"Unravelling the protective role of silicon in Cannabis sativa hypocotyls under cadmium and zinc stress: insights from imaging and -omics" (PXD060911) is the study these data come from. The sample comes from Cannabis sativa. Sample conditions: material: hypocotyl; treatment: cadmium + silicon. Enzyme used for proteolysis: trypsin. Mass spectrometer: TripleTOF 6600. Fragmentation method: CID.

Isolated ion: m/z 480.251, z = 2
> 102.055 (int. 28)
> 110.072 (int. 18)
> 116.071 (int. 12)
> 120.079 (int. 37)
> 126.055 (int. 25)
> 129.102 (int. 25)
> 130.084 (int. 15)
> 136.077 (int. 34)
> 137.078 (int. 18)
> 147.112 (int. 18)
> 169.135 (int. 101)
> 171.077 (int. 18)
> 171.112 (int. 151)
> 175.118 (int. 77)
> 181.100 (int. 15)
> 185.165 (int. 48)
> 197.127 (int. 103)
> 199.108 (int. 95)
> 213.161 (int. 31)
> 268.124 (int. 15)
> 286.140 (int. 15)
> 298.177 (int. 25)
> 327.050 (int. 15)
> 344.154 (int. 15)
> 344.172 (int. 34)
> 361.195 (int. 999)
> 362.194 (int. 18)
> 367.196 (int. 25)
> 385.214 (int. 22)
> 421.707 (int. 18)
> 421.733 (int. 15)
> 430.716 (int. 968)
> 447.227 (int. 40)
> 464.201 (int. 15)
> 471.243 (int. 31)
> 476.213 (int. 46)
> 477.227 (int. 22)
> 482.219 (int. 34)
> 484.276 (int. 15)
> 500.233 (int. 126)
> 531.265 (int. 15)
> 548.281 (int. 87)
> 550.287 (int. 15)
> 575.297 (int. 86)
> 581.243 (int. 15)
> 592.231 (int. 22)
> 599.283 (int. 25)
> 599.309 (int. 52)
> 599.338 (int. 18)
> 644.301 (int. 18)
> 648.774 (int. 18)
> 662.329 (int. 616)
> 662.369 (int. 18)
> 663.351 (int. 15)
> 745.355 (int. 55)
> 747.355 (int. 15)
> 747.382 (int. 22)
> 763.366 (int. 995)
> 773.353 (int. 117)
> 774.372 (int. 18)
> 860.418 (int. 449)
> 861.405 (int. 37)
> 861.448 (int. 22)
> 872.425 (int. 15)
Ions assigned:
ion	m/z
y1	175.12
y2	361.20
y4	575.30
y5	662.33
y6	763.37
y7	860.42
y7²⁺	430.72
b2	197.13
b3	298.18
b4	385.21
b5	484.28
b6	599.31
y2-NH3	344.17
y6-H2O	745.36
y7-H2O²⁺	421.71
b4-H2O	367.20
a2	169.14
precursor-H2O²⁺	471.24
internal PT-CO	171.11
internal PT	199.11
internal PTS	286.14
internal PTSVD	500.23
Plausible peptides:
1) VPTSVDWR | 0.99
Modifications: none
Elemental formula: C43H66N12O13
Calculated mass: 958.4872 Da
Matched intensity: 82%
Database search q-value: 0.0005
Precursor neutral mass: 958.487 Da